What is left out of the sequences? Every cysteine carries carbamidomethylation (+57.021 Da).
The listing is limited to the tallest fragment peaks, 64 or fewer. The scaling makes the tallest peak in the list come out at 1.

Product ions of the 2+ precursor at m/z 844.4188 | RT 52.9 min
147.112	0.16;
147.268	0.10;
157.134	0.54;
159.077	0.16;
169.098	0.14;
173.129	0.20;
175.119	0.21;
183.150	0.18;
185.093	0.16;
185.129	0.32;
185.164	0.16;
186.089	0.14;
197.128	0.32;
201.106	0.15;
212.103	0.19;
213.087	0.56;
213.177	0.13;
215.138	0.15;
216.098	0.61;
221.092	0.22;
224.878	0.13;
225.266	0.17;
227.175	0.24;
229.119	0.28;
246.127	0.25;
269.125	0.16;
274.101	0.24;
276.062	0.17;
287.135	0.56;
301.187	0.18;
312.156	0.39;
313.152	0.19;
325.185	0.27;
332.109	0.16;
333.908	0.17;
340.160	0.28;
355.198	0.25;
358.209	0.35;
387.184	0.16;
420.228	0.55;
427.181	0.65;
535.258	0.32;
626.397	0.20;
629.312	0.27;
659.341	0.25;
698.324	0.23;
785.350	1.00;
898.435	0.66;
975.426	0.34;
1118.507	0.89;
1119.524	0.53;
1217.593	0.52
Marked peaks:
m/z 147.112: y1 +K
m/z 420.228: y3 +CI
m/z 535.258: y4 +D
m/z 698.324: y5 +Y
m/z 785.350: y6 +S
m/z 898.435: y7 +I
m/z 1118.507: y9 +GY
m/z 1217.593: y10 +V
m/z 185.129: b2 +AL
m/z 325.185: b4-H2O
m/z 157.134: a2
m/z 186.089: int GGA
m/z 216.098: int TGG
m/z 287.135: int TGGA
Hits:
1) ALTGGAVGYISYDCIK (confident)
Theoretical neutral mass: 1686.8287 Da | Matched intensity: 43% | Bonds covered: 9 of 15 | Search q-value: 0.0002 | Organism: Madurella mycetomatis | Peptide ends: one end was not made by the enzyme | Residues whose order the peaks leave open: A1-L2, T3-A6, G8-Y9, C14-I15

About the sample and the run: Taxonomy: Madurella mycetomatis. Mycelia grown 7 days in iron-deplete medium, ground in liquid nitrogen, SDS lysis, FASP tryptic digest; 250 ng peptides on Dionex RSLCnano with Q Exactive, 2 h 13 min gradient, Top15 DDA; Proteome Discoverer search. Recorded for this sample: strain: MM55; material: mycelia; treatment: iron limitation; time: 7 days; medium: iron-deplete yeast nitrogen base with glucose and glutamine, pH 6.5; extract: SDS lysate, FASP tryptic digest. The proteins had been digested by trypsin. Which instrument and fragmentation? Q Exactive and HCD.